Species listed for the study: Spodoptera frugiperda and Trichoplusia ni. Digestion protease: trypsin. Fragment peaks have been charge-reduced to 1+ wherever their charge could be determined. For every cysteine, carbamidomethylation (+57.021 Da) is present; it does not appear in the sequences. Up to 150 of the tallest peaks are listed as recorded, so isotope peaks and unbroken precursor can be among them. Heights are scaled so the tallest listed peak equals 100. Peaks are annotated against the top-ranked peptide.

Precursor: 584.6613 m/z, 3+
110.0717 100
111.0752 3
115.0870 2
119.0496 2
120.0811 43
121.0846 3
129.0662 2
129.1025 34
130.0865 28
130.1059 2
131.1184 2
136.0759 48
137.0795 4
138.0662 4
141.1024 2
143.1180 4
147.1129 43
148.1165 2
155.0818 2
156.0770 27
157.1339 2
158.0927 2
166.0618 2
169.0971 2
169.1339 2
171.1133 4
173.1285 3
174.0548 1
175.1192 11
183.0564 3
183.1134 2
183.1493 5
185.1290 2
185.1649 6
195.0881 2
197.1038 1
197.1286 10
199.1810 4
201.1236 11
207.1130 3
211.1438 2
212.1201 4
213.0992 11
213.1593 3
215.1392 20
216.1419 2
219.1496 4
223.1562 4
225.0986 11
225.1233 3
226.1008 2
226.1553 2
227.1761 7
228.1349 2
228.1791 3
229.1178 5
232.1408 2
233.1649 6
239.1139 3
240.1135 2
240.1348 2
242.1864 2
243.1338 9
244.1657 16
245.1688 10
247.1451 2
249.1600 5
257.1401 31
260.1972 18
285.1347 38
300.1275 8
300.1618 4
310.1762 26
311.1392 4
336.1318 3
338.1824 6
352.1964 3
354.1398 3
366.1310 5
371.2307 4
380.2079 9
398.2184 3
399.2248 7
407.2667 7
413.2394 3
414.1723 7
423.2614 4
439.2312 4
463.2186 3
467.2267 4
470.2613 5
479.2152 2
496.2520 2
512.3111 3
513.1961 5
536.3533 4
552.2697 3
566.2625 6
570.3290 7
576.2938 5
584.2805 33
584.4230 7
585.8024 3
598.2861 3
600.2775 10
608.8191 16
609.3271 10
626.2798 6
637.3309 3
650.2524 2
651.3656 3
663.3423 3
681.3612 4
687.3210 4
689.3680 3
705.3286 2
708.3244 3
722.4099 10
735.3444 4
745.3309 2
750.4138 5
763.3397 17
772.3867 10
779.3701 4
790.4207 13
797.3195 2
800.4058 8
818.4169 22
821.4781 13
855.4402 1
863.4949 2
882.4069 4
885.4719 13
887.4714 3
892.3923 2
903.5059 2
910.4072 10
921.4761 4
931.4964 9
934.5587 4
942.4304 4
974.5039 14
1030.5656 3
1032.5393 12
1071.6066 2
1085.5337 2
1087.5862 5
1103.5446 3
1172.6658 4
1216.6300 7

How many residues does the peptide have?
The peptide has 15 residues.

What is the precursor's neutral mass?
Neutral mass = 3 × (m/z − 1.00728) = 1750.962 Da.

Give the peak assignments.
147.1129  y_1
310.1762  y_2
423.2614  y_3
651.3656  y_5
722.4099  y_6
229.1178  b_2
1030.5656  b_9
1216.6300  b_11
608.8191  b_11++
129.1025  y_1-H2O
130.0865  y_1-NH3
201.1236  a_2
336.1318  int. ESH-H2O
338.1824  int. SHI
352.1964  int. HIT
354.1398  int. ESH
413.2394  int. IIAD
439.2312  int. SHIT
467.2267  int. ESHI
110.0717  imm. H
136.0759  imm. Y
111.0752  imm. H isotope
130.1059  y_1-H2O isotope
137.0795  imm. Y isotope
148.1165  y_1 isotope

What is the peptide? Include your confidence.
1. VESHITHIIADIIYK [high]

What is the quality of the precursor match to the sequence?
The m/z calculates to 584.6612, so the error is +0.2 ppm.

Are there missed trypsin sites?
None present.

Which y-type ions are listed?
y1, y2, y3, y5 and y6.